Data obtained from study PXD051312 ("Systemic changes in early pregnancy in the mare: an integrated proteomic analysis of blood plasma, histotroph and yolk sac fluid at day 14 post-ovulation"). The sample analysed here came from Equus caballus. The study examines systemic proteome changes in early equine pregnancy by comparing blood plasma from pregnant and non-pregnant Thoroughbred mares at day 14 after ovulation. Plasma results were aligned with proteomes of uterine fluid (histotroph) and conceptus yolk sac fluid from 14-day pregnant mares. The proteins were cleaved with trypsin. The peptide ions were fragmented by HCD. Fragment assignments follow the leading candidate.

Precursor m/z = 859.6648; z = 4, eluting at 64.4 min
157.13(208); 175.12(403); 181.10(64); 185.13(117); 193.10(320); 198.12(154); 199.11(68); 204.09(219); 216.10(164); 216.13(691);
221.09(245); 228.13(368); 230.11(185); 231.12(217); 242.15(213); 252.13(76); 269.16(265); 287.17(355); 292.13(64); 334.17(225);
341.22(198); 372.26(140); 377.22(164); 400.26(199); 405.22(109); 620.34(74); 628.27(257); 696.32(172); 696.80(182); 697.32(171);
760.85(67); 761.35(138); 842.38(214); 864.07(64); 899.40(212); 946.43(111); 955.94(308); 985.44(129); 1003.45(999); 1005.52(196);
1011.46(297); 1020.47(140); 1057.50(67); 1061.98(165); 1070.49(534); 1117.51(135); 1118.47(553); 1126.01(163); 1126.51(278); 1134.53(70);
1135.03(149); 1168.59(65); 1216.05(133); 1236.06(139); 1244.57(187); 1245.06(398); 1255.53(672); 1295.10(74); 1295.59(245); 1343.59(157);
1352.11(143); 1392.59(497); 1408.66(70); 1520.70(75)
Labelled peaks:
175.12	y(1)
181.10	y(3)²⁺
696.32	y(6)
946.43	y(8)
1003.45	y(9)
1118.47	y(10)
1255.53	y(11)
628.27	y(11)²⁺
1392.59	y(12)
696.80	y(12)²⁺
1520.70	y(13)
760.85	y(13)²⁺
842.38	y(14)²⁺
899.40	y(15)²⁺
955.94	y(16)²⁺
1070.49	y(18)²⁺
1134.53	y(19)²⁺
1216.05	y(20)²⁺
1244.57	y(21)²⁺
1295.10	y(22)²⁺
1352.11	y(23)²⁺
1408.66	y(24)²⁺
216.13	b(2)
287.17	b(3)
400.26	b(4)
620.34	b(6)
1168.59	b(11)
985.44	y(9)-H2O
1011.46	y(17)-NH3²⁺
1061.98	y(18)-NH3²⁺
1126.01	y(19)-NH3²⁺
1236.06	y(21)-NH3²⁺
1343.59	y(23)-NH3²⁺
198.12	b(2)-H2O
199.11	b(2)-NH3
269.16	b(3)-H2O
372.26	a(4)
157.13	internal AI-CO
185.13	internal AI
193.10	internal GY-CO
216.10	internal NT
221.09	internal GY
228.13	internal LN
230.11	internal QT
242.15	internal QL
292.13	internal YQ
334.17	internal IGY
405.22	internal AIGY
1126.51	y(19)-NH3²⁺+i
1135.03	y(19)²⁺+i
Rank 1: SKAIGYLNTGYQTQLNYKHHDGSYSTFGER
Est. probability: 99%
Could also be: nothing close
Mods: none; Formula: C152H223N43O49; Calculated monoisotopic mass: 3434.6280 Da; Explained intensity: 83%; Backbone bonds with an ion: 22 of 29; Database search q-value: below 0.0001; Protein match: Alpha-2-macroglobulin (A2M, F6RI47); Location: 1005-1034; Taxon: Equus caballus; Measured neutral mass: 3434.630 Da; Stretches of unproven order: S1-K2, G5-Y6, T13-Q14, S23-Y24, S25-F27, G28-E29